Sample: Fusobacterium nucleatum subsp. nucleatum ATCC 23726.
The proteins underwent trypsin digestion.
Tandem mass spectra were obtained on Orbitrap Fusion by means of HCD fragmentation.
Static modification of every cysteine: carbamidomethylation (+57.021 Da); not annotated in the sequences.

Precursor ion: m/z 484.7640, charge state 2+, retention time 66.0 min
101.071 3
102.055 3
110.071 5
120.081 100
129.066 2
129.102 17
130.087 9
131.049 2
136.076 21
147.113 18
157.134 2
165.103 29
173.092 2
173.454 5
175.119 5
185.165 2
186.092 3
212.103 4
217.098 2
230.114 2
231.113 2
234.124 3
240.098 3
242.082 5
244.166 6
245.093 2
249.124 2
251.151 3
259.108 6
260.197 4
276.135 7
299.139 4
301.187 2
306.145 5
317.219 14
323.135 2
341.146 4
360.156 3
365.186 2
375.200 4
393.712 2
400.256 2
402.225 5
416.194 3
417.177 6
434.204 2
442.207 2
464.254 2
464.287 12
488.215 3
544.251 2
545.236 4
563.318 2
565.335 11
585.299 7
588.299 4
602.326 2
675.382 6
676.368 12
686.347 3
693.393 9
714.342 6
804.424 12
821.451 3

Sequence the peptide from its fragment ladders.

Precursor m/z = 484.7640, charge = 2+, neutral mass = 967.513 Da.

We read the y series from the C-terminus, starting from water plus a proton (19.018):
y1 147.113: +128.095 = K
y2 260.197: +113.084 = L/I
y3 317.219: +57.022 = G
y4 464.287: +147.068 = F
y5 565.335: +101.048 = T
y6 693.393: +128.058 = Q
y7 821.451: +128.058 = Q
MH+ - last y ion: 147.07 = F

The match is FQQTFGLK (calculated mass 967.513 Da). Caveat: nothing in these steps tells L from I.

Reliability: almost certain, 99%
Interpreted peaks: Imm-Q 101.071, Imm-F 120.081, y1-H2O 129.102, y1-NH3 130.087, y1 147.113, QT-H2O internal 212.103, QT internal 230.114, TF-H2O internal 231.113, TF internal 249.124, b2-NH3 259.108, y2 260.197, b2 276.135, TFG internal 306.145, y3 317.219, y7-H2O++ 402.225, QTFG internal 434.204, y4 464.287, b4-NH3 488.215, y5 565.335, y6-H2O 675.382, y6-NH3 676.368, y6 693.393, y7-NH3 804.424, y7 821.451